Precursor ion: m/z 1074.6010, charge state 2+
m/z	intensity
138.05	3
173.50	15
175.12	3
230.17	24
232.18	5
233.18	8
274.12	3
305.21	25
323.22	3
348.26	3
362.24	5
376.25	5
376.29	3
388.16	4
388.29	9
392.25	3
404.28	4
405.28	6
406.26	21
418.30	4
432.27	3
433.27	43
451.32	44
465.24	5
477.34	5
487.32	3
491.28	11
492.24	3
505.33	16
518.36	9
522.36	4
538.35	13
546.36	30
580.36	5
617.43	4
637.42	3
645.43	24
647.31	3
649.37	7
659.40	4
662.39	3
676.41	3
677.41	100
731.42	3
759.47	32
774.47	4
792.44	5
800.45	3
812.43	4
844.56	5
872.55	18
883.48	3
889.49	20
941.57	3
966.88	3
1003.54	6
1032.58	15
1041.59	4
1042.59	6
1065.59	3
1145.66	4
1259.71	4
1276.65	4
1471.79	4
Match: (+304.21)-QLVNIC(+57.02)INPDPEK(+304.21)
Conf.: secure, 99%
Modified residues: a TMTpro tag on the N-terminus, carbamidomethylation on C6 and a TMTpro tag on K13
Mass error: -1.5 ppm
Share of listed intensity explained: 64%
Source protein: Serine/threonine-protein kinase Nek7 (Nek7, D3ZBE5)
Organism: Rattus norvegicus
Residues whose order the peaks leave open: none
Explained peaks: 677.41 -> y3, 451.32 -> y1, 433.27 -> b1, 759.47 -> b4, 546.36 -> b2, 305.21 -> whole tag, 645.43 -> b3, 889.49 -> y5, 872.55 -> b5, 1032.58 -> b6, 518.36 -> a2, 1003.54 -> y6, 405.28 -> a1, 844.56 -> a5, 580.36 -> y2, 792.44 -> y4, 1259.71 -> b8, 1471.79 -> b10, 617.43 -> a3, 659.40 -> y3-H2O, 1145.66 -> b7, 388.16 -> int. NIC(+57.02), 1276.65 -> y8, 1065.59 -> precursor-H2O++, 274.12 -> int. IC(+57.02)

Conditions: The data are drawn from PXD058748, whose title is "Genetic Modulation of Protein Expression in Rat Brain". Organism of origin: Rattus norvegicus. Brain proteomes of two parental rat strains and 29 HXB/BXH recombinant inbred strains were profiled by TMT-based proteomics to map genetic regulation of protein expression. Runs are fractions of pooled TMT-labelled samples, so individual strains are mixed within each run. The sample: material: whole brain. The proteins had been digested by trypsin. Acquisition details: instrument Orbitrap Fusion, fragmentation HCD.